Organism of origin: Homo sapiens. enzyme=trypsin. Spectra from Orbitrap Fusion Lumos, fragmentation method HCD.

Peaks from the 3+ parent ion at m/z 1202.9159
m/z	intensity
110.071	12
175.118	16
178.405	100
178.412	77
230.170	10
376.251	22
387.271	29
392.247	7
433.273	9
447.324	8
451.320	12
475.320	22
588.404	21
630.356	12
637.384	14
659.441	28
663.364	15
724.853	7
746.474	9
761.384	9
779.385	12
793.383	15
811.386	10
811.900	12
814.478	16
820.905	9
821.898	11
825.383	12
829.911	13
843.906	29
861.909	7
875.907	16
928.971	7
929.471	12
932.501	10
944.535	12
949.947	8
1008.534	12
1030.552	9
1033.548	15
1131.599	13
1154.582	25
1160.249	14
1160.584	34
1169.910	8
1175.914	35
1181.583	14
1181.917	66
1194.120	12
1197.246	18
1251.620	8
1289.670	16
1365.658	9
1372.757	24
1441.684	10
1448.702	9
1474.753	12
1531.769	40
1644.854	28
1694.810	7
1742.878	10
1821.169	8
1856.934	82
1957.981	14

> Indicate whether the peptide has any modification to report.
Yes, it carries a TMTpro tag on the N-terminus, oxidation on M6 and oxidation on M11.

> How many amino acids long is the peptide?
It contains 31 residues.

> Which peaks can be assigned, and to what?
y18 at 1856.934, y15 at 1531.769, y3 at 387.271, y16 at 1644.854, b4 at 659.441, b1 at 376.251, b2 at 475.320, b3 at 588.404, p-17^3 at 1197.246, y1 at 175.118, y12 at 1289.670, b13^2 at 875.907, y7 at 814.478, p-64^3 at 1181.583, y19 at 1957.981, y10 at 1131.599, H immonium at 110.071, b7-64 at 944.535, y18^2+i at 929.471, y14 at 1474.753, b7 at 1008.534, y5 at 630.356, b12^2 at 825.383, b5 at 746.474, y9 at 1030.552, b11-64 at 1448.702, b10 at 1365.658, a2 at 447.324, b9 at 1251.620, y18^2 at 928.971

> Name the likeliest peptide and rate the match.
[TMTpro]-AVLASM[Oxidation]DNENM[Oxidation]HTPDIGGQGTTSEAIQDVIR
Estimated probability: 0.99